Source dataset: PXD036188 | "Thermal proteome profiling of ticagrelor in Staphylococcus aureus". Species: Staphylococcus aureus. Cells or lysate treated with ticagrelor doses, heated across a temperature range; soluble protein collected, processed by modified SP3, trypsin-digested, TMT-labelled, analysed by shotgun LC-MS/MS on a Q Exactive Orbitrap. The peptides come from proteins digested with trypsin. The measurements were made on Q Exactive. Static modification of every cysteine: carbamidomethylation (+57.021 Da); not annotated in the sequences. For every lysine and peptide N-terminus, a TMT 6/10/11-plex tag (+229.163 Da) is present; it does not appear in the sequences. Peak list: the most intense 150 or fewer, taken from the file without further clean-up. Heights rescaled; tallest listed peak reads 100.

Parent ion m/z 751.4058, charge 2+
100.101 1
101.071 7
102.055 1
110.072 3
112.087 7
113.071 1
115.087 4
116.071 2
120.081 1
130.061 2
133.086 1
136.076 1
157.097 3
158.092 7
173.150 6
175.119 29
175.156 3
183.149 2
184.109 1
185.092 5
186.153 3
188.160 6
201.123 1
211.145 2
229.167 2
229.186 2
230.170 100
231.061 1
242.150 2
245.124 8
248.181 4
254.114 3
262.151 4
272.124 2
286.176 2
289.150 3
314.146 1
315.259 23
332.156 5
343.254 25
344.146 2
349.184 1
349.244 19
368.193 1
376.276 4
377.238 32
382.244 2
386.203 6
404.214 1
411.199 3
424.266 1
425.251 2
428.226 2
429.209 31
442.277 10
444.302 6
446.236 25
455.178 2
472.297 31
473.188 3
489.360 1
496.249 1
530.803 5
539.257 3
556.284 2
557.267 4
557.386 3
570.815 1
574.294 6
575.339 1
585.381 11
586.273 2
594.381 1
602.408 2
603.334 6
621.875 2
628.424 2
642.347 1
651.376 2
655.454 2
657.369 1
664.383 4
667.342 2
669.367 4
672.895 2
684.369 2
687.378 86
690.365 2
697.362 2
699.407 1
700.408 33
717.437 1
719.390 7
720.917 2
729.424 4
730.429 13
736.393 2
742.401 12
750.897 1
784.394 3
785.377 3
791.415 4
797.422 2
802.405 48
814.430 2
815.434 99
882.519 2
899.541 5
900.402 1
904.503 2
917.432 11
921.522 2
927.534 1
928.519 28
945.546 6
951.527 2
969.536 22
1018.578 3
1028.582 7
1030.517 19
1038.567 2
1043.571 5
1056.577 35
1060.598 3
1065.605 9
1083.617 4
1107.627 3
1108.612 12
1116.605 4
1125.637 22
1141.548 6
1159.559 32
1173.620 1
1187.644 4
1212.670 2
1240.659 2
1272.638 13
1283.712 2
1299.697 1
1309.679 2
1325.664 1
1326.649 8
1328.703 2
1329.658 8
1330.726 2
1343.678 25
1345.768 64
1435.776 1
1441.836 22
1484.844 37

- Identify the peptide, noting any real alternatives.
  IELDDIQPSSR [99%]

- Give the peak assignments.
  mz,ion
101.071,imm(Q)
102.055,imm(E)
112.087,imm(R-NH3)
157.097,int PS-CO
158.092,y1-NH3
175.119,y1
185.092,int PS
230.170,intact tag
231.061,int DD
242.150,int IQ
245.124,y2-NH3
254.114,int PSS-H2O
262.151,y2
272.124,int PSS
315.259,a1
332.156,y3-NH3
343.254,b1
344.146,int LDD
349.184,y3
428.226,y4-H2O
429.209,y4-NH3
444.302,a2
446.236,y4
472.297,b2
473.188,int ELDD
556.284,y5-H2O
557.267,y5-NH3
557.386,a3
574.294,y5
585.381,b3
669.367,y6-H2O
687.378,y6
700.408,b4
742.401,parent-H2O++
784.394,y7-H2O
785.377,y7-NH3
797.422,b5-H2O
802.405,y7
815.434,b5
900.402,y8-NH3
917.432,y8
928.519,b6
1028.582,a7
1030.517,y9
1038.567,b7-H2O
1056.577,b7
1141.548,y10-H2O
1159.559,y10
1212.670,a9
1240.659,b9
1309.679,b10-H2O

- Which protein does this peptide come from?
  ABC transporter ATP-binding protein (yheS_1, A0A2S6DH91), residues 292 to 302; the same sequence is also encoded elsewhere (other genes: 8).

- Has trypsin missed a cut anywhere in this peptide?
  There are none.

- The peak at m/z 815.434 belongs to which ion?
  Assignment for m/z 815.434: b5, i.e. the first 5 residues (IELDD), charge 1+.